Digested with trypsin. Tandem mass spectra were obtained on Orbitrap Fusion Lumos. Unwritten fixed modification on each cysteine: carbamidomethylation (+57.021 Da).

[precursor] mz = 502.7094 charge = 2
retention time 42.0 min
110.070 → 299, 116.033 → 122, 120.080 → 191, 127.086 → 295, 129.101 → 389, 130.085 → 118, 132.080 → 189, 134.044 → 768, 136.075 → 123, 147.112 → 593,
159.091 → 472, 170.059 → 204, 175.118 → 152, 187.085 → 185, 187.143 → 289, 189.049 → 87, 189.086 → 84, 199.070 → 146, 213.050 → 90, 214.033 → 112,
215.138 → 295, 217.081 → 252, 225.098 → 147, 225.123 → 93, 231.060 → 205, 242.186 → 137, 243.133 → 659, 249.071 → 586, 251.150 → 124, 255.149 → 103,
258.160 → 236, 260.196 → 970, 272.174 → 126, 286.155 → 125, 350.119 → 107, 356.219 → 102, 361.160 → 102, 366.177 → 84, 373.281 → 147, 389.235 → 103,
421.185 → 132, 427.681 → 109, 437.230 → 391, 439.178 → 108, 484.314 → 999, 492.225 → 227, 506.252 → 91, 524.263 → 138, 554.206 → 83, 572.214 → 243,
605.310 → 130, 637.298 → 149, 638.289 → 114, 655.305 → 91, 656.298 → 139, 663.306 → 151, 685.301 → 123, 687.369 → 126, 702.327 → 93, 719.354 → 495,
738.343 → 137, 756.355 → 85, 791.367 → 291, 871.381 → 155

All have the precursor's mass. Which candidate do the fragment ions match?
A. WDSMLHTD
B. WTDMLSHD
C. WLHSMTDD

It is C, WLHSMTDD. Counting the matched b and y ions gives 2 for A, 2 for B and 8 for C.

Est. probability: 0.98
Matched peaks: {"110.070": "immonium H", "116.033": "y1-H2O", "134.044": "y1", "159.091": "immonium W", "231.060": "y2-H2O", "249.071": "y2", "272.174": "a2", "350.119": "y3", "437.230": "b3", "506.252": "b4-H2O", "524.263": "b4", "637.298": "b5-H2O", "655.305": "b5", "738.343": "b6-H2O", "756.355": "b6", "871.381": "b7"}